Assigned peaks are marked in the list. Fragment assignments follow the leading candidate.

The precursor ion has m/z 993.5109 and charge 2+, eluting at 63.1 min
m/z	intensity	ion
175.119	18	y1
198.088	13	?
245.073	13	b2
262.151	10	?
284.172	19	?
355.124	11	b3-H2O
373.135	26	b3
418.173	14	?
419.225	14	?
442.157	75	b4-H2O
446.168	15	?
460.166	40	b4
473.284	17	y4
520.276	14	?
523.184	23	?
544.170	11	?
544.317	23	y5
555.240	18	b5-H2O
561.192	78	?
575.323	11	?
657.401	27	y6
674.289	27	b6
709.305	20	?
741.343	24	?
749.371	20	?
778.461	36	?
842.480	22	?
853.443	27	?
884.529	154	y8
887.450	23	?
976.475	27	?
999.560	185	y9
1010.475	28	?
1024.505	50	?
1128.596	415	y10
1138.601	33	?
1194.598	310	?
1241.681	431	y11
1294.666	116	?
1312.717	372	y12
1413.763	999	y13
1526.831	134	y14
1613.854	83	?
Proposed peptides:
1. DEQSITAIEDNLLANLAR - 99%
Precursor error: +0.4 ppm; Share of listed intensity explained: 74%; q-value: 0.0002

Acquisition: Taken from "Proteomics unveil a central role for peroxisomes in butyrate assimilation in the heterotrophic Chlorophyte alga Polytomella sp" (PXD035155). The sample originates from Polytomella sp. SAG 198.80. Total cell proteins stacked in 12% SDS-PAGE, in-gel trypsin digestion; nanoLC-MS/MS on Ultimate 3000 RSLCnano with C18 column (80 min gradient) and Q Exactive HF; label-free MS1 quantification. Recorded for this sample: strain: SAG 198.80; material: cells; medium: HBP medium with butyrate (1 gC/L); time: exponential growth phase. The protein sample was treated with trypsin for digestion. The data come from Q Exactive HF.